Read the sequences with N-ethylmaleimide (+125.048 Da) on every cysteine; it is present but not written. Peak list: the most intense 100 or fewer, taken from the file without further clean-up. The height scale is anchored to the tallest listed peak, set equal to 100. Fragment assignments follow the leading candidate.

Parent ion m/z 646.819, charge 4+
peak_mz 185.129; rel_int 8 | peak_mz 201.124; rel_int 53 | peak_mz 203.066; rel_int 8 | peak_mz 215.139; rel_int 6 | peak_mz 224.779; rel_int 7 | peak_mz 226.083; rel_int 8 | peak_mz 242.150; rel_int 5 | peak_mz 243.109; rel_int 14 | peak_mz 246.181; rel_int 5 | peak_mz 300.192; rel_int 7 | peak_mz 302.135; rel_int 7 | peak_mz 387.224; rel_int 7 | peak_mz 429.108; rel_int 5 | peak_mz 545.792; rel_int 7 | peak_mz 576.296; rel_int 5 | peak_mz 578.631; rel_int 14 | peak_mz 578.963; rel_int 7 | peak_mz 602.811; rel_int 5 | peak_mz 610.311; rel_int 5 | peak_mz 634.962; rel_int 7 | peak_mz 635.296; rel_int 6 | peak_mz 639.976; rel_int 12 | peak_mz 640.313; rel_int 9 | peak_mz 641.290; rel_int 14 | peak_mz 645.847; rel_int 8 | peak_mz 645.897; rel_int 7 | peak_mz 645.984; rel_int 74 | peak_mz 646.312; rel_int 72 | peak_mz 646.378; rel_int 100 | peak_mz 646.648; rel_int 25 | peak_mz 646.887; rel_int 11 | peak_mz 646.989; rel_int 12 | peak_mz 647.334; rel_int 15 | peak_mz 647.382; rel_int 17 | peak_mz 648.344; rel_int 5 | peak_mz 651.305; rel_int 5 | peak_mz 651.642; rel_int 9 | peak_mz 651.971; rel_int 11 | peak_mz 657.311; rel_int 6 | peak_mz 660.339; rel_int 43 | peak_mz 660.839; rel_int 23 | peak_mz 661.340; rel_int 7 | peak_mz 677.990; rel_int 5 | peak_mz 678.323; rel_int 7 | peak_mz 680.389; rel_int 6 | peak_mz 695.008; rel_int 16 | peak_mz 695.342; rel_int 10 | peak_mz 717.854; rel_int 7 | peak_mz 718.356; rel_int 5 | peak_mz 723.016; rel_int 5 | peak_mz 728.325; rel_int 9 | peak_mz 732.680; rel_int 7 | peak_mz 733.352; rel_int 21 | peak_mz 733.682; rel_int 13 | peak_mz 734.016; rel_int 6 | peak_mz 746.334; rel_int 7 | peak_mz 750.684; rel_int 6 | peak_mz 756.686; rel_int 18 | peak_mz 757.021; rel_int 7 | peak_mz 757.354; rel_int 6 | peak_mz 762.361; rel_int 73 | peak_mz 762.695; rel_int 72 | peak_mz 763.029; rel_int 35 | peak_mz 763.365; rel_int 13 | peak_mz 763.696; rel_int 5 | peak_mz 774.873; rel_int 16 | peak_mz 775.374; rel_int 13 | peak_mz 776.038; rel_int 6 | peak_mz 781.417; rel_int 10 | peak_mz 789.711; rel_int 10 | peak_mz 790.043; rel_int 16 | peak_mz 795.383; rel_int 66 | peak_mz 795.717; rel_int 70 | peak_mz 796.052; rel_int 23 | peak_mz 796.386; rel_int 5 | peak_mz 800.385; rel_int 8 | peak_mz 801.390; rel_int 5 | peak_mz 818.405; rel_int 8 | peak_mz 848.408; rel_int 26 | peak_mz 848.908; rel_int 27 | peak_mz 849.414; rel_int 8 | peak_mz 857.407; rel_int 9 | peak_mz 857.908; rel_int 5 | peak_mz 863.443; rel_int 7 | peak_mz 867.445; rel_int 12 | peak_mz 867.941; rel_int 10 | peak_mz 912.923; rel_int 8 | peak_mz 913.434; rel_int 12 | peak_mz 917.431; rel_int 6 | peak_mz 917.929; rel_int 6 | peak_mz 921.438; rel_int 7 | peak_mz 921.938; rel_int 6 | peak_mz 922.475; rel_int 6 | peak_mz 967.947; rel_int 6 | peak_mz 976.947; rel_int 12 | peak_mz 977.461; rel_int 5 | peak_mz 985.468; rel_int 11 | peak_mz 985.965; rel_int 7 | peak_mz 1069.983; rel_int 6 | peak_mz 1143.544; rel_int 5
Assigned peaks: 246.181 y2 +VK; 863.443 y7; 545.792 y9^2 +LN; 610.311 y10^2 +E; 800.385 y13^2 +HNE; 857.407 y14^2 +N; 921.438 y15^2 +Q; 985.468 y16^2 +Q; 657.311 y16^3; 695.008 y17^3 +I; 733.352 y18^3 +D; 762.361 y19^3 +S; 795.383 y20^3 +V; 201.124 b2 +SL; 300.192 b3 +V; 387.224 b4 +S; 848.408 y14-18^2; 912.923 y15-17^2; 976.947 y16-17^2; 203.066 int. SD; 242.150 int. IQ; 243.109 int. QN; 302.135 int. VSD; 695.342 y17^3 iso1; 733.682 y18^3 iso1; 734.016 y18^3 iso2; 762.695 y19^3 iso1; 763.029 y19^3 iso2; 763.365 y19^3 iso3; 795.717 y20^3 iso1; 796.052 y20^3 iso2; 796.386 y20^3 iso3; 848.908 y14-18^2 iso1; 849.414 y14-18^2 iso2; 857.908 y14^2 iso1; 921.938 y15^2 iso1; 985.965 y16^2 iso1
Possible sequences:
1. SLVSDIQQNHNEELNSHQHQVK 99%
Modifications: none | Formula: C107H170N36O39 | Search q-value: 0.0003 | Order not fixed by the main ion series: S1-L2, H10-E12, L14-N15, S16-Q20, V21-K22

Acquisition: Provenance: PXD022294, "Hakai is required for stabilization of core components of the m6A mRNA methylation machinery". The sample originates from Drosophila melanogaster. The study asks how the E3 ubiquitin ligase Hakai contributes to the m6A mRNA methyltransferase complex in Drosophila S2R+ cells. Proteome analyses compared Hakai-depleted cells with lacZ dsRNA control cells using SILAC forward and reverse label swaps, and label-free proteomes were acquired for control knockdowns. Experimental condition: strain: S2R+; material: cells; genotype: control knockdown (lacZ dsRNA). enzyme=trypsin. Mass spectrometer Q Exactive Plus, fragmentation HCD.